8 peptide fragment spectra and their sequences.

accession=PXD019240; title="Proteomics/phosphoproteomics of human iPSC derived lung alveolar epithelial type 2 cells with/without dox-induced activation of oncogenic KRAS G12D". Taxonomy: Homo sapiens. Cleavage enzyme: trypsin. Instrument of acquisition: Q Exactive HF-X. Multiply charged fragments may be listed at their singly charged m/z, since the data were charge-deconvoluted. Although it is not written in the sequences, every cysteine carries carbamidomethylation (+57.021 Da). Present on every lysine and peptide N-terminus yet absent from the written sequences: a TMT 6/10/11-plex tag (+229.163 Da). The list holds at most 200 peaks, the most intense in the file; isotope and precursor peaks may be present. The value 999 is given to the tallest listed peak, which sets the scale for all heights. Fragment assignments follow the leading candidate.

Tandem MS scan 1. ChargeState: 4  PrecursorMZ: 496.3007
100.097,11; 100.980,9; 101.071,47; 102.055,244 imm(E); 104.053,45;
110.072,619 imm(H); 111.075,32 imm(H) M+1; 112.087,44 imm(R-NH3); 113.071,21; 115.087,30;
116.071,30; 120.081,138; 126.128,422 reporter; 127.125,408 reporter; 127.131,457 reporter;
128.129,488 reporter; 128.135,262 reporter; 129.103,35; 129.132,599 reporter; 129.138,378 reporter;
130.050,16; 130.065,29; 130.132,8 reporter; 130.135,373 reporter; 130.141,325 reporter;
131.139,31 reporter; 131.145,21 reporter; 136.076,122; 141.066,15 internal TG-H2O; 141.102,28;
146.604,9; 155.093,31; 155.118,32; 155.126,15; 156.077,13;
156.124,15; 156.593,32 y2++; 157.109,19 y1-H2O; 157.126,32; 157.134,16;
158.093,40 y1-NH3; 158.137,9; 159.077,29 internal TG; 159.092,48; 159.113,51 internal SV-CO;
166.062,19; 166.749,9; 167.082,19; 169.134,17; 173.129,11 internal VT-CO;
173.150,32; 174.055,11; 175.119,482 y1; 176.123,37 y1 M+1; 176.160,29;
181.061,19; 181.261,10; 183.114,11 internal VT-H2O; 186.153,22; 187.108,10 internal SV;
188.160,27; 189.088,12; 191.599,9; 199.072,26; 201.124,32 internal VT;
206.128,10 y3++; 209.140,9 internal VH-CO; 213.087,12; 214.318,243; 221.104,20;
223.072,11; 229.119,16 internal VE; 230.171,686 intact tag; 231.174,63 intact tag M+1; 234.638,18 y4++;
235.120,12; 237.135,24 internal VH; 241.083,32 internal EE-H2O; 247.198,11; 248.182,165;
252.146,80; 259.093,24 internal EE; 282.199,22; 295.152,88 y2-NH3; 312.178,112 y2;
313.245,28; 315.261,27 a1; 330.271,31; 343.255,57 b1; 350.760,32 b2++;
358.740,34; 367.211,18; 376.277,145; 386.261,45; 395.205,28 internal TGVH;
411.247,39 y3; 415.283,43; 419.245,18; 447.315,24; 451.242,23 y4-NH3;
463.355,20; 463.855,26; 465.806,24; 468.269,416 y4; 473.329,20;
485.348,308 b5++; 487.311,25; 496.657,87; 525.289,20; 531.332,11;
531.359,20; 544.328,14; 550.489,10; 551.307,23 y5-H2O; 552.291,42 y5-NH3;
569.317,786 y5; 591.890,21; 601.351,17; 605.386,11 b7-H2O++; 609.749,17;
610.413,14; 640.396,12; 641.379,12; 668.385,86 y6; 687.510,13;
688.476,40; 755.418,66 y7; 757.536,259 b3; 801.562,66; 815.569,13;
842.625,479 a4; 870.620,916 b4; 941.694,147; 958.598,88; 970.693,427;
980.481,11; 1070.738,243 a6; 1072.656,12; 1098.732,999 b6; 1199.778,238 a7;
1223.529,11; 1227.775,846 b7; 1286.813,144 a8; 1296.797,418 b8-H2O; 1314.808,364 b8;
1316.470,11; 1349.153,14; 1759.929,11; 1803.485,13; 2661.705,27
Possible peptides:
1. IKGIVEESVTGVHR - 0.99
Monoisotopic mass: 1981.1726 Da; Bonds covered: 13 of 13; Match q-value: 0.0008; From protein: Adenosylhomocysteinase 3 (AHCYL2, Q96HN2); Organism: Homo sapiens; Neutral mass: 1981.174 Da

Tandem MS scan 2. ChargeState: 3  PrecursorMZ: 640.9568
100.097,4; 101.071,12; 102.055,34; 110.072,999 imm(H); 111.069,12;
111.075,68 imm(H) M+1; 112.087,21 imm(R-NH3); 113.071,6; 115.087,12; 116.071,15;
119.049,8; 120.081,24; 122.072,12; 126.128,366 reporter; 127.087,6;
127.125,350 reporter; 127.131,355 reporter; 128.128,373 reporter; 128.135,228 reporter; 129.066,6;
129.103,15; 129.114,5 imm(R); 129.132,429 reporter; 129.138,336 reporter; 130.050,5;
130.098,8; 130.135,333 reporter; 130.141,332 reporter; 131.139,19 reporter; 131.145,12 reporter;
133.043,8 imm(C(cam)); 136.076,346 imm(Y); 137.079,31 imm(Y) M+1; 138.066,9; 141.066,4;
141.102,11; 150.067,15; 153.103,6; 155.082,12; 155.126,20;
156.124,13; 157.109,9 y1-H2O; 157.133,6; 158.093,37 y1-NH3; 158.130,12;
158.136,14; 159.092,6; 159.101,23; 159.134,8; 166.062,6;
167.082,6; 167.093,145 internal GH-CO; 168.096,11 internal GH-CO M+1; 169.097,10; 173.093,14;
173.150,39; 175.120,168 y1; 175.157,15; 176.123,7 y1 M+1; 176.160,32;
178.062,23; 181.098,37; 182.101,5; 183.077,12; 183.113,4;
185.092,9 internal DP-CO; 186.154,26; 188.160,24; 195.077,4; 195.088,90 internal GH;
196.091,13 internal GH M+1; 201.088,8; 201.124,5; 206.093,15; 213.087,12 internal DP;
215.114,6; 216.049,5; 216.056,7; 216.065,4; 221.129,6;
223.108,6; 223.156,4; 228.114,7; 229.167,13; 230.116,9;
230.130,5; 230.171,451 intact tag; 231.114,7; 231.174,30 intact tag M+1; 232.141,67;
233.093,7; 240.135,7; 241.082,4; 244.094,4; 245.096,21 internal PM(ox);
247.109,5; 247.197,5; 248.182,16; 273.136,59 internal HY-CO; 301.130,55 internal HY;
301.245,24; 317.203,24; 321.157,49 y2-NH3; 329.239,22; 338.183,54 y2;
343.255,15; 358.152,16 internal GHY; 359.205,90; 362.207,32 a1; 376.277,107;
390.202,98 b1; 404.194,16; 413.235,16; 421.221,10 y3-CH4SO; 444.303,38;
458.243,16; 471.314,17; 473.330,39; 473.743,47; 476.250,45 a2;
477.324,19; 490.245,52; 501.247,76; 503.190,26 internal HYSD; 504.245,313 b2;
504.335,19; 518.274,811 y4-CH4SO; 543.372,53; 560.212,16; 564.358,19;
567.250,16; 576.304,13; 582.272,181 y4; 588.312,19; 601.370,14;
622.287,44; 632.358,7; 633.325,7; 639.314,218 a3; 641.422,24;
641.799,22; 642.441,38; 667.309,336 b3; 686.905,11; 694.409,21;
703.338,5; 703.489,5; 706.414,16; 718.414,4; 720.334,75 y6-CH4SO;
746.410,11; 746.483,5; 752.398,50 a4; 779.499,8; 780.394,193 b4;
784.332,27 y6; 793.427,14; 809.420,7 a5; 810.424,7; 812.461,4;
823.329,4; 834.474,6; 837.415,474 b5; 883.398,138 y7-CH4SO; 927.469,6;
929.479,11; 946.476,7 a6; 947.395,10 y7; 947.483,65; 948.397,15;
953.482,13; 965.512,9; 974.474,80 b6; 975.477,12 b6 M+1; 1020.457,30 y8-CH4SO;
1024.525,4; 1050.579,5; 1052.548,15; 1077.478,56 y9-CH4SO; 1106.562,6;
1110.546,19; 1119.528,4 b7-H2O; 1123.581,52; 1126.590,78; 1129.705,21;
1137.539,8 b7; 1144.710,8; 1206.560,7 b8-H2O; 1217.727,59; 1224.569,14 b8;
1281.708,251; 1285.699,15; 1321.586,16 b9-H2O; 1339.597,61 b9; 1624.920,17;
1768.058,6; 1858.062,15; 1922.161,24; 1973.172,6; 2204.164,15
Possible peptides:
1. CNYLGHYSDPM(ox)YR - 0.99
Monoisotopic mass: 1919.8497 Da; Bonds covered: 11 of 12; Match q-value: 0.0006; From protein: Thrombospondin-1 (THBS1, P07996); Organism: Homo sapiens; Neutral mass: 1919.849 Da

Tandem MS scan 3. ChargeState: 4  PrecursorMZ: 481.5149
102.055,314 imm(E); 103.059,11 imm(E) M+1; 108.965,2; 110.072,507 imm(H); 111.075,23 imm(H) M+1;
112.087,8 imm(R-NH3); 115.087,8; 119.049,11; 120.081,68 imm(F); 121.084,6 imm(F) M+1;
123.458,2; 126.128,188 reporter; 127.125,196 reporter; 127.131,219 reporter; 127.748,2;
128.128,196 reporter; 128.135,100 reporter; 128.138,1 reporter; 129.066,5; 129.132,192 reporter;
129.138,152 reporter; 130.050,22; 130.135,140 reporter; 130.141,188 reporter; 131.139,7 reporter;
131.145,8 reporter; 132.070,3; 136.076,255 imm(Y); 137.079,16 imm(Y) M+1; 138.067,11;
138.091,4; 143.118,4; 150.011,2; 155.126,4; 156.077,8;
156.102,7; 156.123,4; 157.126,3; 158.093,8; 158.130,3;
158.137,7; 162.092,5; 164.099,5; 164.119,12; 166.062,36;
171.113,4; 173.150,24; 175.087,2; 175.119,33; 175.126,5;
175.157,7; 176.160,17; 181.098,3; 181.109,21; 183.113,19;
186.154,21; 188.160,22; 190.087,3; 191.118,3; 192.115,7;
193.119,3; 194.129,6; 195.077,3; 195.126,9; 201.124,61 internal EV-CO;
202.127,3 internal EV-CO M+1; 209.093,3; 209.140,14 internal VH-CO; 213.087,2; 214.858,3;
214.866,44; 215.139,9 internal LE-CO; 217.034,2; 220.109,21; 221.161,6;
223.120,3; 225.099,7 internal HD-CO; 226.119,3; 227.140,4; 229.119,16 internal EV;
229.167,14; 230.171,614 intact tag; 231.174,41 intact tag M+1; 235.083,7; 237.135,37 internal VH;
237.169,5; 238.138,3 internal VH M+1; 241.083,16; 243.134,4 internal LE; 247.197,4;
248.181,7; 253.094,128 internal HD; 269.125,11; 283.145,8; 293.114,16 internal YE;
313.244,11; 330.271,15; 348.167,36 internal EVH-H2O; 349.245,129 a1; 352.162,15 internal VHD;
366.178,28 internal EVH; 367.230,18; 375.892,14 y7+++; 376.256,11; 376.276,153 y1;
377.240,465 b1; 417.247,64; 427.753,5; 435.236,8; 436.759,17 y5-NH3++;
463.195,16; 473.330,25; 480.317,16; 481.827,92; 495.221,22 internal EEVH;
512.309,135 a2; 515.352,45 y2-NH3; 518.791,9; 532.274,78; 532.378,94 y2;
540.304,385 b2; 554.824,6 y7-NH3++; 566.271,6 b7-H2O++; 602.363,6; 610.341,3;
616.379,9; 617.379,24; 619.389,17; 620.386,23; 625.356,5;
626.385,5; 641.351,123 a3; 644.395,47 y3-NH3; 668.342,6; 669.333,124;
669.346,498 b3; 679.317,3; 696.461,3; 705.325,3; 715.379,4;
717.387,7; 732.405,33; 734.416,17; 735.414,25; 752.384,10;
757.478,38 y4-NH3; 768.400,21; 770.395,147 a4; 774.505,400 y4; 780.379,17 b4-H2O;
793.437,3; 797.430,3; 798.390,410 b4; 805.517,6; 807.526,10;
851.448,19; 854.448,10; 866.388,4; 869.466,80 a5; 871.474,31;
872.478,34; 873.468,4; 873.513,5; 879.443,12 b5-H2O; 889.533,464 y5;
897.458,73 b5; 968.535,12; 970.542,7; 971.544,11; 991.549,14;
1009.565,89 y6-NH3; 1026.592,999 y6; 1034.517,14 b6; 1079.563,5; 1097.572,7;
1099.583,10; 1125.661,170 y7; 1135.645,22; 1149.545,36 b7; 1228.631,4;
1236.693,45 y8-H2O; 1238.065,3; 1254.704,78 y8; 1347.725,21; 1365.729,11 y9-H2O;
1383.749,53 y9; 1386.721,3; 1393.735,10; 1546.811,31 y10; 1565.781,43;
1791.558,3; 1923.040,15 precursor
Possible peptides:
1. FYEEVHDLERK - 0.99
Monoisotopic mass: 1922.0304 Da; Bonds covered: 9 of 10; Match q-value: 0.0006; Neutral mass: 1922.030 Da

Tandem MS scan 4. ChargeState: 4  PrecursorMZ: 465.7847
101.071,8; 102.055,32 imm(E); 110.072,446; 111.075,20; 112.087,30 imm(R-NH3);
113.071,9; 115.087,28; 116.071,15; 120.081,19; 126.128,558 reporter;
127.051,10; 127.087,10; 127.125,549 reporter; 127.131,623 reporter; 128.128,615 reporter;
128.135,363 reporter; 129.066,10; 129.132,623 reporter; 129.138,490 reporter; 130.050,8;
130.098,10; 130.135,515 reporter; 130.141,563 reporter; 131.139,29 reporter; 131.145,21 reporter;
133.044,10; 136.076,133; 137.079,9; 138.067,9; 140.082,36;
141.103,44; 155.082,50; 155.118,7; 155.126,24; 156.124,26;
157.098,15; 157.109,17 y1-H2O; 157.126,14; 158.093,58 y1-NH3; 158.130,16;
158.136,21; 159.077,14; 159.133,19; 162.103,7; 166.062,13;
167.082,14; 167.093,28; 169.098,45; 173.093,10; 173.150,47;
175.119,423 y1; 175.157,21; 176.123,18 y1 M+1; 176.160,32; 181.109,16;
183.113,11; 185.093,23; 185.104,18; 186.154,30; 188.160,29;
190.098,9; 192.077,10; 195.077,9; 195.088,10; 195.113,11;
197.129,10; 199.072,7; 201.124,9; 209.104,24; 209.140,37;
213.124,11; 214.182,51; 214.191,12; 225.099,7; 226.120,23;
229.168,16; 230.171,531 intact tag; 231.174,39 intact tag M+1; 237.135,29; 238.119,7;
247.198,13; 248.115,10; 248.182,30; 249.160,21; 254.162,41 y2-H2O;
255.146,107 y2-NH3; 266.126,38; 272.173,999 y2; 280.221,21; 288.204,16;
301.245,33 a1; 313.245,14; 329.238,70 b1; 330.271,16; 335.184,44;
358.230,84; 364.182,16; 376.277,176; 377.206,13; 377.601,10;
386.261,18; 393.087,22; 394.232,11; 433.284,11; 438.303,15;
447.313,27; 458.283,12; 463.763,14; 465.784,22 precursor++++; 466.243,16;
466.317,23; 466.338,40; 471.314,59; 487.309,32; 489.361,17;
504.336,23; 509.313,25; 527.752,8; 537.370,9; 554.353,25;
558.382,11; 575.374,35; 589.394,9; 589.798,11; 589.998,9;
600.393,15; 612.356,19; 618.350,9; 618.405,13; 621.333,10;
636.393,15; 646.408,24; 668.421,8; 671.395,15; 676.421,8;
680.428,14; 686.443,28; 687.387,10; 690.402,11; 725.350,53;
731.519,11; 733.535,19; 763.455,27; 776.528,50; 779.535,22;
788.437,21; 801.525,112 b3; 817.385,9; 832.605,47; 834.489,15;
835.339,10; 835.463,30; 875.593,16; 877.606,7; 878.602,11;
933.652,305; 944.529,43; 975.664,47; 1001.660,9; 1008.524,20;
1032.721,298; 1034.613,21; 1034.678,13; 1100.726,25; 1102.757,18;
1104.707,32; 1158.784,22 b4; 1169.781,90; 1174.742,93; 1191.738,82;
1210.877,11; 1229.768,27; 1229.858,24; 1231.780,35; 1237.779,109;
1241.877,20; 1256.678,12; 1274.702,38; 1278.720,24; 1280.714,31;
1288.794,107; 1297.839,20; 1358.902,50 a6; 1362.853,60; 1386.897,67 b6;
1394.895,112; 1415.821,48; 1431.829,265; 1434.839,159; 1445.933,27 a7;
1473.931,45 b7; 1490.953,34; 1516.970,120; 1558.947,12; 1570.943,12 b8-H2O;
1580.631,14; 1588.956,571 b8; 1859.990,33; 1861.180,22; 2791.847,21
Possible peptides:
1. VKDKVESDPR - 0.99
Monoisotopic mass: 1859.1085 Da; Bonds covered: 7 of 9; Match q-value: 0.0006; From protein: Transcription elongation regulator 1 (TCERG1, O14776); Organism: Homo sapiens; Neutral mass: 1859.110 Da

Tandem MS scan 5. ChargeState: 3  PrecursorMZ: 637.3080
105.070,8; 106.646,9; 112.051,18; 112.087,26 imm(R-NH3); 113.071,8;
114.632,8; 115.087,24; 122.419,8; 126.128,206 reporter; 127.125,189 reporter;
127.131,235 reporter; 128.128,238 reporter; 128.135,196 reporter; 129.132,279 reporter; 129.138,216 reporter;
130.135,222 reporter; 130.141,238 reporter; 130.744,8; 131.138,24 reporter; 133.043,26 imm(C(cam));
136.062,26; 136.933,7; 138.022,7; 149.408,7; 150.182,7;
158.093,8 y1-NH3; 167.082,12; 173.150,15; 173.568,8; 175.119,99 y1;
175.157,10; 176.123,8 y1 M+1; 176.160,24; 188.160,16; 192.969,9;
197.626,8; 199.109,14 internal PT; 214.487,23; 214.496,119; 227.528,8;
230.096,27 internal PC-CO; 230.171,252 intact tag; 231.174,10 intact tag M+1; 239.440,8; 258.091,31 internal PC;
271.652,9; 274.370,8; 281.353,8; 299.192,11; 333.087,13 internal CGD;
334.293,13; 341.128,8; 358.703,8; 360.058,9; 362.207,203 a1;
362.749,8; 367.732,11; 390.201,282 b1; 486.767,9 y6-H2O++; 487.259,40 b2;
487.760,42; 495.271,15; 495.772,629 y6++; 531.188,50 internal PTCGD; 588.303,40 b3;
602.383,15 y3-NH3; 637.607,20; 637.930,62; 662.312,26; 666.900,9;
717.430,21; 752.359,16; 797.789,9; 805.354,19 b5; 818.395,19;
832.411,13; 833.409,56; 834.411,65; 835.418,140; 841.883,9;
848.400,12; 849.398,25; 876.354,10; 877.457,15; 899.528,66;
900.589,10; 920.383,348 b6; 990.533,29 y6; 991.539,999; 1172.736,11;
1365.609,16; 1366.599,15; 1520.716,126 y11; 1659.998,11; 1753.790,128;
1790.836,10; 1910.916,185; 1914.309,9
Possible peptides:
1. CPTCGDPCNSKR - 0.99
Monoisotopic mass: 1908.9010 Da; Bonds covered: 6 of 11; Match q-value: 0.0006; From protein: Integrin beta-6 (ITGB6, P18564); Organism: Homo sapiens; Neutral mass: 1908.902 Da

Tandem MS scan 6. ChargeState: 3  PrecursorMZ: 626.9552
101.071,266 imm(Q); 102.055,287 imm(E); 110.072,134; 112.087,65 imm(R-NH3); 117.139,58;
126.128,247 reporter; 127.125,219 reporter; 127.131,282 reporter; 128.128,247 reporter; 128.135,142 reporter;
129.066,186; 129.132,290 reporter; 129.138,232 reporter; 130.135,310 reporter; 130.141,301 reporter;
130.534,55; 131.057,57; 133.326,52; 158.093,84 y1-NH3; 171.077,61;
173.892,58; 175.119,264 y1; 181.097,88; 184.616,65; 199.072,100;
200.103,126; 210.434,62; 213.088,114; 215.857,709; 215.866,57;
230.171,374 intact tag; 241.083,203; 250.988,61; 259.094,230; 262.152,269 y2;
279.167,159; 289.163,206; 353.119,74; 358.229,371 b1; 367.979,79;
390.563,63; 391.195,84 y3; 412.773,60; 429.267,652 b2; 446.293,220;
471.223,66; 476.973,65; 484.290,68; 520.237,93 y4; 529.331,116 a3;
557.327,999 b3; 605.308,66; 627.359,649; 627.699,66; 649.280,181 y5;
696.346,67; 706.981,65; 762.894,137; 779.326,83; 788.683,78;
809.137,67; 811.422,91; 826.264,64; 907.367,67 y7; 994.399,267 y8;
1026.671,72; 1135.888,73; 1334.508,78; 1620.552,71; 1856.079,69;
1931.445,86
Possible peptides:
1. QAQAQESEEEEESR - 0.99
Monoisotopic mass: 1877.8442 Da; Bonds covered: 10 of 13; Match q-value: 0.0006; From protein: DnaJ homolog subfamily C member 17 (DNAJC17, Q9NVM6); Organism: Homo sapiens; Neutral mass: 1877.844 Da

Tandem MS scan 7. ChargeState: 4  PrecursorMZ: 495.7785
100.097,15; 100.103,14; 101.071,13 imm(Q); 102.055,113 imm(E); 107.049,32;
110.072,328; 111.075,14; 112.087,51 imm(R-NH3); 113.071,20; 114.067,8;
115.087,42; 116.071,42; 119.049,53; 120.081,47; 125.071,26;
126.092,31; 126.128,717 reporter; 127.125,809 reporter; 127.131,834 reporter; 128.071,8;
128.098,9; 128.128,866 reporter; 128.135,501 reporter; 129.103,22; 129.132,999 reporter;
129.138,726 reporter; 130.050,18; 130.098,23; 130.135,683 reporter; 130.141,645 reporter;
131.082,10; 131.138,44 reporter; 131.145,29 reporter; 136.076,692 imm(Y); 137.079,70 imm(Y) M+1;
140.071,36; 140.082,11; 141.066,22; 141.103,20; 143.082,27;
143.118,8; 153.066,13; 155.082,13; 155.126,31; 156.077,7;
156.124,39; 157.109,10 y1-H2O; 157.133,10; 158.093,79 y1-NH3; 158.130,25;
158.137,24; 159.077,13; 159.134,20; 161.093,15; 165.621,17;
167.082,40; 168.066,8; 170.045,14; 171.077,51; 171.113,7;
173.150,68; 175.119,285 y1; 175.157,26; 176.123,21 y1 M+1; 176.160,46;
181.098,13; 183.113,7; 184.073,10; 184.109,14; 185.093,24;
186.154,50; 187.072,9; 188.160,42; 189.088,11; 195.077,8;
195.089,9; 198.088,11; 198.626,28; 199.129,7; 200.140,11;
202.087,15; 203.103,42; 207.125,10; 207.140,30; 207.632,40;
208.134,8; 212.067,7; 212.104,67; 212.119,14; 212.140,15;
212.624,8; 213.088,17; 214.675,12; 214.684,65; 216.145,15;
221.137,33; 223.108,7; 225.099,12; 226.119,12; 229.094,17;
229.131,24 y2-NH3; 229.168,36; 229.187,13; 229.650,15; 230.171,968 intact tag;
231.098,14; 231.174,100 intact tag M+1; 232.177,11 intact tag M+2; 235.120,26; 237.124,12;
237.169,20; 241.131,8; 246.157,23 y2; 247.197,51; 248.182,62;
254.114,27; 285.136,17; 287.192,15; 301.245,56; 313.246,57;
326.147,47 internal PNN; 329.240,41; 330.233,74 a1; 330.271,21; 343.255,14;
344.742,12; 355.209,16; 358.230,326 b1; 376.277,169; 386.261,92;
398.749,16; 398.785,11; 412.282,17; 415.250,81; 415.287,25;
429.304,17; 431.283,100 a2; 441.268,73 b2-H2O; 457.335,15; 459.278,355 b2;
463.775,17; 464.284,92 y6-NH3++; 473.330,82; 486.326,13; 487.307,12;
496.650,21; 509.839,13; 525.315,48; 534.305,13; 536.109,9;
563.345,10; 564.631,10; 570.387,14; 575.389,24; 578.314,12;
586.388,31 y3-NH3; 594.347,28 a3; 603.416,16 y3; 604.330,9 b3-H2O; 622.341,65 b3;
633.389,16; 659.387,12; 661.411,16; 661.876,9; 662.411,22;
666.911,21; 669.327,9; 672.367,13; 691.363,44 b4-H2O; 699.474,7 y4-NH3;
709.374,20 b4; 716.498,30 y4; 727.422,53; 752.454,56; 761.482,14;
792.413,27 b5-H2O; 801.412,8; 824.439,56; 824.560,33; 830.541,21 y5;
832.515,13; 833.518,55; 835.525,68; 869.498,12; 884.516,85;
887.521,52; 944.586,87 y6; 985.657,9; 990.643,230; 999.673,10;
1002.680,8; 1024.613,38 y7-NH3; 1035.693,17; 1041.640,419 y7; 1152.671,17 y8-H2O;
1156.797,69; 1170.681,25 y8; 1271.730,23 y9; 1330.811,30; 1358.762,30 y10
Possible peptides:
1. QTYSTEPNNLKAR - 0.99
Monoisotopic mass: 1979.0842 Da; Bonds covered: 12 of 12; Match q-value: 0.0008; From protein: Large ribosomal subunit protein eL28 (RPL28, P46779); Organism: Homo sapiens; Neutral mass: 1979.085 Da

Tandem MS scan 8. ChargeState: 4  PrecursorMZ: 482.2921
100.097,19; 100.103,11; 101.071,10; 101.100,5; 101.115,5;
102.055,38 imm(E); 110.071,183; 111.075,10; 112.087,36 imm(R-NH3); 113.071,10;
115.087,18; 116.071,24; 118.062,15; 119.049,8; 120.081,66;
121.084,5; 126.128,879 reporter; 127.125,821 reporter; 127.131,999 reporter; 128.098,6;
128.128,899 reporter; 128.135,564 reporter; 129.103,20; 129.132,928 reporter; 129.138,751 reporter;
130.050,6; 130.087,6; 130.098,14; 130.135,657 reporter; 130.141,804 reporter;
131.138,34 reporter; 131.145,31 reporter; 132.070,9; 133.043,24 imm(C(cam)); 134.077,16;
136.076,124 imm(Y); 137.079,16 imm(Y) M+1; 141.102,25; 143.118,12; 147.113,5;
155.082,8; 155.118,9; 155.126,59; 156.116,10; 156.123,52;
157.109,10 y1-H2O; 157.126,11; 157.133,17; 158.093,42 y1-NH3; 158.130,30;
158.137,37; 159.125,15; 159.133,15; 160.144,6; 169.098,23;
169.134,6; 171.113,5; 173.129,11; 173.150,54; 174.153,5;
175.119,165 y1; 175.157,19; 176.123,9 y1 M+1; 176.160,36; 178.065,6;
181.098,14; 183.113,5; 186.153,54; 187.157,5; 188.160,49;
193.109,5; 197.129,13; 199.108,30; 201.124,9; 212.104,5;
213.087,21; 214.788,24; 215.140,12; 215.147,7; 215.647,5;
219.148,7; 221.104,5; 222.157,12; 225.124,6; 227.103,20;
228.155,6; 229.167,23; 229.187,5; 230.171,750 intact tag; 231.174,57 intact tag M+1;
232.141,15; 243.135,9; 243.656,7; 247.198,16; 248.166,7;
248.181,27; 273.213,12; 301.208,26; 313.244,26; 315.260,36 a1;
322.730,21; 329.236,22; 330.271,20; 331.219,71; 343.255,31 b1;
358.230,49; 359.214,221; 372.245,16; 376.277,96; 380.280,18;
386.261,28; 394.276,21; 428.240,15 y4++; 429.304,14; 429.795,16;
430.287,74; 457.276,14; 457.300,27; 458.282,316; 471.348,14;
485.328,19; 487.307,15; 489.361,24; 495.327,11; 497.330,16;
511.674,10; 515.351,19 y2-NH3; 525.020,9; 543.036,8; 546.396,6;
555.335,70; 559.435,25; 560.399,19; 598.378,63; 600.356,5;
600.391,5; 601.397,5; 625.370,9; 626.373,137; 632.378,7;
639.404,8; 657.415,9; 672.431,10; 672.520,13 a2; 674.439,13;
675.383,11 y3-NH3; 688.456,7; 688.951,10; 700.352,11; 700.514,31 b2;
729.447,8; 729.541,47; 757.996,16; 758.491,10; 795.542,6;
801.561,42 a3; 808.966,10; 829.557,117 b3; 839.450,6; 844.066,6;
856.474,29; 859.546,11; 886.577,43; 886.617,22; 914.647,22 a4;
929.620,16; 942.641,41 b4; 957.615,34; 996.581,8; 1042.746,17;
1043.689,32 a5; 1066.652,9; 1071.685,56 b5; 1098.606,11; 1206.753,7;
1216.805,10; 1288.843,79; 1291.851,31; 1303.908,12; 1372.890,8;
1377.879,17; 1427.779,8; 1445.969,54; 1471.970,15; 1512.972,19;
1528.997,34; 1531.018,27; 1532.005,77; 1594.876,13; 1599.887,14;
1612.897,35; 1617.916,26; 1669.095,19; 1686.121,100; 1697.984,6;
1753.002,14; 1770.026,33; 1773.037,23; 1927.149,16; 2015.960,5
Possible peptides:
1. LKELEYCKR - 0.90
Monoisotopic mass: 1925.1377 Da; Bonds covered: 6 of 8; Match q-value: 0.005; From protein: Protein POF1B (POF1B, Q8WVV4); Organism: Homo sapiens; Neutral mass: 1925.139 Da